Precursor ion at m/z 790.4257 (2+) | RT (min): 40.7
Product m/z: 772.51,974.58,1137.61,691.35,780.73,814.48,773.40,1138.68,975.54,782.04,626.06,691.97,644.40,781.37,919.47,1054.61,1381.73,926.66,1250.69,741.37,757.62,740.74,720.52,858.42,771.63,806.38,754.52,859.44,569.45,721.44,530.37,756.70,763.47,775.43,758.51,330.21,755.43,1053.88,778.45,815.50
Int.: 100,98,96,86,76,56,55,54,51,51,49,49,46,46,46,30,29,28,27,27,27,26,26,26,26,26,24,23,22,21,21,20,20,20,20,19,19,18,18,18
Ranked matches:
1. VVMLYC[Carbamidomethyl]GLNNIRK (confidence 0.99)
Modified residues: carbamidomethylation on C6
Molecular formula: C69H118N20O18S2
Precursor mass error: -0.4 ppm
Explained intensity: 50%
Backbone bonds with an ion: 9 of 12
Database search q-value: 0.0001
Protein match: aspartate--tRNA ligase (CHLRE_06g279150v5, A8J1X8)
Position in protein: 520-532
Species: Chlamydomonas reinhardtii
Order not fixed by the main ion series: N10-K13
Fragment ions:
330.21 → b3
530.37 → y4
569.45 → y9^2
626.06 → y10^2
644.40 → y5
691.35 → y11^2
741.37 → y12^2
757.62 → y6
781.37 → precursor-18^2
814.48 → y7
815.50 → y7 13C
974.58 → y8
975.54 → y8 13C
1137.61 → y9
1138.68 → y9 13C
1250.69 → y10
1381.73 → y11

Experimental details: Organism: Chlamydomonas reinhardtii. Experimental condition: run type: fraction series; material: whole cells; fraction: 50. Protein cleavage by trypsin. The fragmentation method was CID. The fragment scans are low resolution (about ±0.5 m/z).